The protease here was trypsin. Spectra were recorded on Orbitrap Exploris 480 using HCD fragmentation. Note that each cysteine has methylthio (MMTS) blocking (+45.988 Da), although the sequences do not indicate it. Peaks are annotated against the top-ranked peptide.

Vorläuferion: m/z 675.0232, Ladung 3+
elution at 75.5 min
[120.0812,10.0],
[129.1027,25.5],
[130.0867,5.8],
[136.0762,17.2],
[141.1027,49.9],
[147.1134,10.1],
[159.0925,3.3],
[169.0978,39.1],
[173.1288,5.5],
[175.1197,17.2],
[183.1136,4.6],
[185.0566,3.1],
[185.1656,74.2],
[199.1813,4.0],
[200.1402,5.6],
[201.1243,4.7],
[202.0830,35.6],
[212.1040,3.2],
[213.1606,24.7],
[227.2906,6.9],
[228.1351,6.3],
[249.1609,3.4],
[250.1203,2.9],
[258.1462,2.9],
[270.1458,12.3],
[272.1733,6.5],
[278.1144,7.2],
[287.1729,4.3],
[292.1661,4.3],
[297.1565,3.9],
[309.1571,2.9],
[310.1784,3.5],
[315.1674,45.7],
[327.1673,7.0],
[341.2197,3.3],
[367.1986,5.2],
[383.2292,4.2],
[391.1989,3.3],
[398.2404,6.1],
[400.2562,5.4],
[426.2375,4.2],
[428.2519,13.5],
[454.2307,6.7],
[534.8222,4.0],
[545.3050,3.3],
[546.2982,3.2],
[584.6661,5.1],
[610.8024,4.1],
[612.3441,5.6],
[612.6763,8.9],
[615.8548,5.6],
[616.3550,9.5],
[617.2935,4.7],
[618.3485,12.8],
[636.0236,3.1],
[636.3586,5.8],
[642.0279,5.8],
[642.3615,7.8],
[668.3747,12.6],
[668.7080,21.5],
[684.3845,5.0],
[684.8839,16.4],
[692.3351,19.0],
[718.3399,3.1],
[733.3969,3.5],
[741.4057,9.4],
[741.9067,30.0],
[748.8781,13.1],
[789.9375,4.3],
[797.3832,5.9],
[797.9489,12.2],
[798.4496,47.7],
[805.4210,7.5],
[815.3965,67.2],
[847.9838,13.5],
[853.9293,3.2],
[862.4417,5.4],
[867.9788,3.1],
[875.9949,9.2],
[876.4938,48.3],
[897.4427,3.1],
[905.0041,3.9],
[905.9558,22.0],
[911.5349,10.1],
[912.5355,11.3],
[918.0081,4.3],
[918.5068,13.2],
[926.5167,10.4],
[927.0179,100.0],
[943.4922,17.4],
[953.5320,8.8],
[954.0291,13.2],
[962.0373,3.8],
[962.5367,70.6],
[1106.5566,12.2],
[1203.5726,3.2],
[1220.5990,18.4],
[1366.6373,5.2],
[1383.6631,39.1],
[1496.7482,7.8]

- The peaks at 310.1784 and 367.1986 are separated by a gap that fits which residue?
  Observed 57.0202, residue mass 57.0215, matched to glycine (G).

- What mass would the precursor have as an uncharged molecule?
  Mass (neutral) 2022.048 Da, computed as (m/z − 1.00728) × 3.

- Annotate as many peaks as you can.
  y1-H2O+ (129.1027) | y1-NH3+ (130.0867) | immonium Y (136.0762) | y1+ (147.1134) | a2+ (185.1656) | b2+ (213.1606) | y2-H2O+ (292.1661) | internal LSN-H2O (297.1565) | y2+ (310.1784) | internal LSN (315.1674) | internal NLI (341.2197) | y3+ (367.1986) | internal IYN (391.1989) | internal LSNL (428.2519) | y4+ (454.2307) | y10++ (610.8024) | y5+ (617.2935) | y11++ (692.3351) | y6+ (718.3399) | y12++ (748.8781) | y7-H2O+ (797.3832) | y13++ (805.4210) | y7+ (815.3965) | y14-NH3++ (853.9293) | y14++ (862.4417) | y15-NH3++ (897.4427) | y15++ (905.9558) | y8+ (943.4922) | y9+ (1106.5566) | y10-NH3+ (1203.5726) | y10+ (1220.5990) | y11-NH3+ (1366.6373) | y11+ (1383.6631) | y12+ (1496.7482)

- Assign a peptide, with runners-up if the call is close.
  {"VLSNLIYNYKPTYSGYK": "very strong"}

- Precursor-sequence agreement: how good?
  The m/z calculates to 675.0227, so the error is +0.8 ppm.